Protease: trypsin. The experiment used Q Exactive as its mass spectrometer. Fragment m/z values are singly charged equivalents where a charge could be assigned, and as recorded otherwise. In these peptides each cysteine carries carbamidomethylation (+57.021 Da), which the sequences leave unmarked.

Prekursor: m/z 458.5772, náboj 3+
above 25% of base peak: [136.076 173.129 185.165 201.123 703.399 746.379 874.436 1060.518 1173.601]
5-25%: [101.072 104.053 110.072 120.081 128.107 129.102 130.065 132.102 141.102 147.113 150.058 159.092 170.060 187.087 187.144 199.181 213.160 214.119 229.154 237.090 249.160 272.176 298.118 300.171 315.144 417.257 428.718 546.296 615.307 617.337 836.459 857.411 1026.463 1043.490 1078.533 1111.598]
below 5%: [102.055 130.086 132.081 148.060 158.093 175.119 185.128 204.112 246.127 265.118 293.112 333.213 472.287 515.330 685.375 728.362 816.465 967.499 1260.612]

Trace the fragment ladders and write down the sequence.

The 3+ precursor at m/z 458.5772 corresponds to a neutral mass of 1372.710 Da.

The y ladder begins at 19.018 (water plus a proton) and is read from the C-terminus:
y1 147.113: +128.095 = K
y3 417.257: +270.144 = a mass that would fit N + R
y4 546.296: +129.039 = E
y5 617.337: +71.041 = A
y6 746.379: +129.042 = E
y7 874.436: +128.057 = Q
y8 1060.518: +186.082 = W
y9 1173.601: +113.083 = L/I
What is left from the last y ion to MH+: 200.12 = a mass that would fit L/I + S, or T + V

From these steps alone: [gap 200.12]LWQEAE[gap 270.144]K. Mass does not tell L from I, so L stands for either.

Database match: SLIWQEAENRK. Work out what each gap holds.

200.12 Da is SL, whose residues add up to 200.116.
270.144 Da is NR, whose residues add up to 270.144.
Its calculated mass is 1372.710 Da, and the precursor gives 1372.710.

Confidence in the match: firm
Explained peaks: Q immonium (101.072) | E immonium (102.055) | y1-H2O (129.102) | y1-NH3 (130.086) | y1 (147.113) | W immonium (159.092) | a2 (173.129) | b2 (201.123) | internal IW-CO (272.176) | internal IW (300.171) | internal WQ (315.144) | y3 (417.257) | y7-H2O 2+ (428.718) | y4 (546.296) | y5 (617.337) | y6-H2O (728.362) | y6 (746.379) | y7-NH3 (857.411) | y7 (874.436) | y8-NH3 (1043.490) | y8 (1060.518) | y9 (1173.601)